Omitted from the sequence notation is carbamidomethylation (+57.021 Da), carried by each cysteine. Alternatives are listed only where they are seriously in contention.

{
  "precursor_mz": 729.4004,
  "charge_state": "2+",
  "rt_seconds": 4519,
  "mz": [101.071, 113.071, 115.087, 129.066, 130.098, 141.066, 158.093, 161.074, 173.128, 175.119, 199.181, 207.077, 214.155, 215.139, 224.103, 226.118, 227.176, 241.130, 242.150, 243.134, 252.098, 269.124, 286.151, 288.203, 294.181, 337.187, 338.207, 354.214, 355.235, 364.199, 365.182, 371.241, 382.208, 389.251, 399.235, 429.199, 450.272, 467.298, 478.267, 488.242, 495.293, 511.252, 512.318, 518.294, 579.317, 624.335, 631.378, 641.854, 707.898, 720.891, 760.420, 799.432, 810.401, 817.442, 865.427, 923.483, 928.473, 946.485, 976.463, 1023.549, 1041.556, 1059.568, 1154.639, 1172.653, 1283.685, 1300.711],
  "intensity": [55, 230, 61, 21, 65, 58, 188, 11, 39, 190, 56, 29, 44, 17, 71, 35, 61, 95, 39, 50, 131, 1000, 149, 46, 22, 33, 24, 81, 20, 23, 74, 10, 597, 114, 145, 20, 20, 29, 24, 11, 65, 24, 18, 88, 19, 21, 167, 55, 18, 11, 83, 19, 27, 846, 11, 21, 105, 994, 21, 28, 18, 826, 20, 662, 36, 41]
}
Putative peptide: R(+0.98)QLLEGELETLR 99%
Protein match: Periplakin (PPL, O60437); Location: 1473-1484; Protein's organism: Homo sapiens; Measured neutral mass: 1456.786 Da
Labelled peaks: b2-NH3 = 269.12, y8 = 946.49, y7 = 817.44, y9 = 1059.57, y10 = 1172.65, b3-NH3 = 382.21, y1 = 175.12, y1-NH3 = 158.09, y5 = 631.38, b2 = 286.15, b3 = 399.24, y3 = 389.25, y8-H2O = 928.47, y4 = 518.29, y6 = 760.42, a1 = 130.10, b4-NH3 = 495.29, internal LL = 227.18, internal LL-CO = 199.18, Imm-Q = 101.07, y11-H2O²⁺ = 641.85, internal LE = 243.13, y2 = 288.20, internal QL-CO = 214.16, y11 = 1300.71, internal QL = 242.15, b11 = 1283.69, b7-NH3 = 810.40, b5-NH3 = 624.34, b8-NH3 = 923.48, internal QLL = 355.24, internal LEGE = 429.20, y10-H2O = 1154.64, y7-H2O = 799.43, y9-H2O = 1041.56, b4 = 512.32, internal TL = 215.14, parent-NH3²⁺ = 720.89, a3 = 371.24

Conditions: Origin (species): Homo sapiens. Experimental condition: material: saliva; clinical group: healthy; fraction: 4. Proteins were cut into peptides with trypsin. MS/MS fragmentation: HCD.